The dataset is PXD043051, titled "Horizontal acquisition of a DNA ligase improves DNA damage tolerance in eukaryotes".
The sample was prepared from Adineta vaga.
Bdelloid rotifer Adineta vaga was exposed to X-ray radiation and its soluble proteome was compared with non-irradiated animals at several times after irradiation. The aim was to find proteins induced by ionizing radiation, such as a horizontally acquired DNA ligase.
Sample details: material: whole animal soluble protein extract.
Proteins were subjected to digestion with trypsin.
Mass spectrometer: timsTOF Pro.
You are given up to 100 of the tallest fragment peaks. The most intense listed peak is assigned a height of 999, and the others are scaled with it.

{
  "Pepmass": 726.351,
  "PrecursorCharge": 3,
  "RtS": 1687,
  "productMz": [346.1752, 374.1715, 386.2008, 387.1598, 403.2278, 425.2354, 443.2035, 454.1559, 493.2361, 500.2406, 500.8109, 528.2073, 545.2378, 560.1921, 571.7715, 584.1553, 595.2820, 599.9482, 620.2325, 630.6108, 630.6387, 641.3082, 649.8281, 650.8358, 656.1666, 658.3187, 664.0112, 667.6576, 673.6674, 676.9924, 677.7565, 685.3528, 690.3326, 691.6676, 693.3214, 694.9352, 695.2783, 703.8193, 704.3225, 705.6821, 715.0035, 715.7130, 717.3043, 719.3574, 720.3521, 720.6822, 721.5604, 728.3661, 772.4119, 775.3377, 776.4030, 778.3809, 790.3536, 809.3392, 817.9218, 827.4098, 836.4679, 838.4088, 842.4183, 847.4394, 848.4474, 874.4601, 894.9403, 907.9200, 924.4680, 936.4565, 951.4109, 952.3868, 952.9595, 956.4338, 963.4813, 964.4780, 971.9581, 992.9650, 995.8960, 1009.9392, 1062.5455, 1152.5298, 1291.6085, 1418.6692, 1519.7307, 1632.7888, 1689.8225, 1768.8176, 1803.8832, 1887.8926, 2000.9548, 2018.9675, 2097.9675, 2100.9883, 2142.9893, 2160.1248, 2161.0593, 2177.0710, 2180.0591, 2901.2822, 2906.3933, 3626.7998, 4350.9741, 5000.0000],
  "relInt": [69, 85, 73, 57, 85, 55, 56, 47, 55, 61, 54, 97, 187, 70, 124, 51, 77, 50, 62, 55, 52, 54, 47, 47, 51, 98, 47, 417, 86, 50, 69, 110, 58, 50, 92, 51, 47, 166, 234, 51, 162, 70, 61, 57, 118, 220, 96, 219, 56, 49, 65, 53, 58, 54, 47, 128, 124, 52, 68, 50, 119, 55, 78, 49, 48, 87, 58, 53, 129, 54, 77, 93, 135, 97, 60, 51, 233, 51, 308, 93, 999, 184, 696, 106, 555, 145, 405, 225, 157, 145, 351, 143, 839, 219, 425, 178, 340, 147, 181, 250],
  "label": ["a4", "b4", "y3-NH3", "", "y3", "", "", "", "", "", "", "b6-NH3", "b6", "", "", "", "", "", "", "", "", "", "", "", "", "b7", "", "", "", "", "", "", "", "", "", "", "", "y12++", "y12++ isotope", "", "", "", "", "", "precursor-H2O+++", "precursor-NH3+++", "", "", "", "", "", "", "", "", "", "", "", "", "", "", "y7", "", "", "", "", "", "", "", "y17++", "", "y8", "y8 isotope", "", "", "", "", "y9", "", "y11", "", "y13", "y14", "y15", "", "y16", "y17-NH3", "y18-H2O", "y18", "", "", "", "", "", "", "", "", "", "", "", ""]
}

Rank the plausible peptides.
SANTNGLLDNDVDSTKEQQK [high, 99%]

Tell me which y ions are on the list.
y3, y7, y8, y9, y11, y12, y13, y14, y15, y16, y17 and y18.

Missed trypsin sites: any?
Count: 1. Location: after K16.